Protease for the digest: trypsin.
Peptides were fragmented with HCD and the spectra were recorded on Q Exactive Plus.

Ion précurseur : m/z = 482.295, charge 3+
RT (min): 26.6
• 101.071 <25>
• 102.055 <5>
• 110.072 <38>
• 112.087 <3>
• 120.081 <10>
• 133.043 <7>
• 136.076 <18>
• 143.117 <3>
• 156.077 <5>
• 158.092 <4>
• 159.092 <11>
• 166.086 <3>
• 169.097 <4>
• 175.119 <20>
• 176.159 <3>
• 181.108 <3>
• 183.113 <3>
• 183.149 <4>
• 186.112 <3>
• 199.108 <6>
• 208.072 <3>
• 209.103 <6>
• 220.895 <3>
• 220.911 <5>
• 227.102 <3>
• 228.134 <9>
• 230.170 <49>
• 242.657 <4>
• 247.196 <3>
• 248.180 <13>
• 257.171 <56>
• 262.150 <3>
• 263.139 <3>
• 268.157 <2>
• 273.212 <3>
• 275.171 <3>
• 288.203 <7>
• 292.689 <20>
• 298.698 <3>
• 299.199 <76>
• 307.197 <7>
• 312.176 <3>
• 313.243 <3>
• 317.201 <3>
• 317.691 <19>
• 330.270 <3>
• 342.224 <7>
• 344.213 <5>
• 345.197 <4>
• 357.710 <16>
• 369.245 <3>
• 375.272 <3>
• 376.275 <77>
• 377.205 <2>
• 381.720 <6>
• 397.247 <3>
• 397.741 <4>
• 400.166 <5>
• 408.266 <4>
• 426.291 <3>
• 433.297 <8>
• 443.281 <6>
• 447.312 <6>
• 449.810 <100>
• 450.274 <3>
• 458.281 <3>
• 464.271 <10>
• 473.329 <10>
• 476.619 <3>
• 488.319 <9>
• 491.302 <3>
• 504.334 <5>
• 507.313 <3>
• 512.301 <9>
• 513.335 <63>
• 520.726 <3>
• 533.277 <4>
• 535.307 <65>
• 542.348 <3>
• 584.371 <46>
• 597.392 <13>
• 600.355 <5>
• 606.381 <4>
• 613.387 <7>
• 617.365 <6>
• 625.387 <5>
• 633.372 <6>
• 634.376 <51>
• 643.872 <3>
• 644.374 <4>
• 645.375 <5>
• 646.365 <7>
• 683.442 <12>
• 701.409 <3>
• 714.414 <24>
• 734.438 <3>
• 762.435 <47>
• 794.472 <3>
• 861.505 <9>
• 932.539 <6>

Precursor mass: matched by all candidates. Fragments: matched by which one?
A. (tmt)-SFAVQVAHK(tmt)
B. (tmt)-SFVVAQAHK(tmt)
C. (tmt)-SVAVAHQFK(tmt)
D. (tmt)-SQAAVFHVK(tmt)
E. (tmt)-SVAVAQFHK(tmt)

A
The b and y ions that match come to 15 for A, 11 for B, 5 for C, 3 for D and 6 for E.

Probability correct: 0.99
Fragment annotation: 101.07 (immonium Q), 110.07 (immonium H), 120.08 (immonium F), 181.11 (AH-CO internal), 209.10 (AH internal), 228.13 (VQ internal), 230.17 (intact tag), 257.17 (y2^2), 292.69 (y3^2), 317.20 (b1), 342.22 (y4^2), 376.28 (y1), 397.74 (y5-NH3^2), 464.27 (b2), 476.62 (precursor-NH3^3), 491.30 (y7^2), 507.31 (a3), 513.34 (y2), 535.31 (b3), 584.37 (y3), 606.38 (a4), 634.38 (b4), 683.44 (y4), 734.44 (a5), 762.44 (b5), 794.47 (y5-NH3), 861.51 (b6), 932.54 (b7)